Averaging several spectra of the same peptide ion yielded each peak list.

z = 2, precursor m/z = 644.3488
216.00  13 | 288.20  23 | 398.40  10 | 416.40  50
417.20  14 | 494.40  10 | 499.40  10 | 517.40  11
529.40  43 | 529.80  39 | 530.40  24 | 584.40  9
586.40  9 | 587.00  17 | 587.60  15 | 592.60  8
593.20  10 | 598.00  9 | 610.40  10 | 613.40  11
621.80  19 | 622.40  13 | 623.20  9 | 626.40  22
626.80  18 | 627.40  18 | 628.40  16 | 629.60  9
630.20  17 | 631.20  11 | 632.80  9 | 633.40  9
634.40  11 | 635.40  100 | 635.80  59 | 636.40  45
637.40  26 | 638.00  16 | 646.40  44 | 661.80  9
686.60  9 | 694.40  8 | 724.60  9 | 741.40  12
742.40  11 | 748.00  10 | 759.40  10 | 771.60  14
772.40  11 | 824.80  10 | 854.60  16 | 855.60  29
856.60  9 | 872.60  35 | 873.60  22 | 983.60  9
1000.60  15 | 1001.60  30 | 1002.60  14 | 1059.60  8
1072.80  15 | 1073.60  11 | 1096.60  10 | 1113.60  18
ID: NTAETELLQLR - 0.99
PTMs: none
Explained intensity: 50%
Bond coverage: 10 of 10
Peak labels: y2 at 288.20; y3 at 416.40; y4 at 529.40; y6 at 771.60; y7 at 872.60; y8 at 1001.60; y9 at 1072.80; y10++ at 587.60; b2 at 216.00; b5 at 517.40; b6 at 646.40; b7 at 759.40; b9 at 1000.60; b10 at 1113.60; b5-H2O at 499.40; b7-H2O at 741.40; b10-NH3 at 1096.60; b4-H2O or y3-H2O at 398.40; b8-H2O or y7-H2O at 854.60; b8-NH3 or y7-NH3 at 855.60; b9-NH3 or y8-H2O at 983.60; parent-H2O++ at 635.40; y3 isotope at 417.20; y7 isotope at 873.60; y8 isotope at 1002.60

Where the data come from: The sample originates from Danio rerio. Acquired with CID fragmentation. Fragment m/z values are accurate only to about 0.5.